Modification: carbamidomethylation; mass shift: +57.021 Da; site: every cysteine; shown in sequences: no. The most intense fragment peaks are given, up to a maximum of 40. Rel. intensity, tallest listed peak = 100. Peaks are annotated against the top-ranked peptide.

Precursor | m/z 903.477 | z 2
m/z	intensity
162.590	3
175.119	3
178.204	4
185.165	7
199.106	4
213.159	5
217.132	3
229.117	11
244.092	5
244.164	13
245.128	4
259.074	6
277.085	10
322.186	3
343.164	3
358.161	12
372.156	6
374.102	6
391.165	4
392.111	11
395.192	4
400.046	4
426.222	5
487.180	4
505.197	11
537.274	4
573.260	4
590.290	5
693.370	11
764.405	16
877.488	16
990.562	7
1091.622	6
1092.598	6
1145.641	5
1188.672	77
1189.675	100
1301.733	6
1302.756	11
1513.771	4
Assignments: 175.119 (y1 +R); 322.186 (y2 +F); 537.274 (y4 +TN); 693.370 (y6 +GV); 764.405 (y7 +A); 877.488 (y8 +L); 990.562 (y9 +I); 1091.622 (y10 +T); 1188.672 (y11 +P); 229.117 (b2 +LD); 358.161 (b3 +E); 505.197 (b4 +M[Oxidation]); 487.180 (b4-H2O); 199.106 (int. PT); 259.074 (int. EM[Oxidation]-H2O); 277.085 (int. EM[Oxidation]); 374.102 (int. DEM[Oxidation]-H2O); 392.111 (int. DEM[Oxidation]); 1189.675 (y11 M+1)
First choice: LDEM[Oxidation]LPTILAGVTNFR
Estimated confidence: 0.99
Elemental formula: C80H132N20O25S; Calculated mass: 1804.9393 Da; Bonds covered: 12 of 15; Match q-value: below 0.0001; Neutral mass: 1804.939 Da; Order taken from the database: L1-D2, G11-V12, T13-N14

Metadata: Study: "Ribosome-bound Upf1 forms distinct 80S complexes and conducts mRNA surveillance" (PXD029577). Biological source: Saccharomyces cerevisiae. Sample conditions: method: Orbitrap Fusion Lumos, C-terminal FLAG tag dataset. Protease for the digest: trypsin.